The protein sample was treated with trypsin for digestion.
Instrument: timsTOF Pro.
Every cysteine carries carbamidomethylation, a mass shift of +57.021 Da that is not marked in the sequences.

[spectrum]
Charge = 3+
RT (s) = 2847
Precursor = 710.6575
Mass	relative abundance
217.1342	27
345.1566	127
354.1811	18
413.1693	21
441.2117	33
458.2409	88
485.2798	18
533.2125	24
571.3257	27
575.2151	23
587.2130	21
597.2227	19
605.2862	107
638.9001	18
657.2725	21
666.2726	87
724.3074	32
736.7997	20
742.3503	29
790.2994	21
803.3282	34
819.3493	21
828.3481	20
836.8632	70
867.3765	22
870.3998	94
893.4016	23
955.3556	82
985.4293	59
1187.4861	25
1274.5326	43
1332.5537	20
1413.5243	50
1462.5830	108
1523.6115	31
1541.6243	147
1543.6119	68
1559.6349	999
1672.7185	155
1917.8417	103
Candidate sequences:
  NVMLLPMGSSDDGAHSQNEK 99%
Mods: none
Calculated monoisotopic mass: 2128.9518 Da
Precursor mass error: -0.5 ppm
Backbone bonds with an ion: 11 of 19
Measured neutral mass: 2128.951 Da
Stretches of unproven order: N1-M3, S10-D11, G13-A14, S16-K20
What each peak is: 345.16 -> b3, 441.21 -> b4-NH3, 458.24 -> b4, 571.33 -> b5, 605.29 -> y5, 657.27 -> y13-H2O++, 666.27 -> y13++, 742.35 -> y6, 828.35 -> y16-NH3++, 836.86 -> y16++, 870.40 -> y8, 893.40 -> y17++, 985.43 -> y9, 1187.49 -> y11, 1274.53 -> y12, 1462.58 -> y14, 1541.62 -> y15-H2O, 1559.63 -> y15, 1672.72 -> y16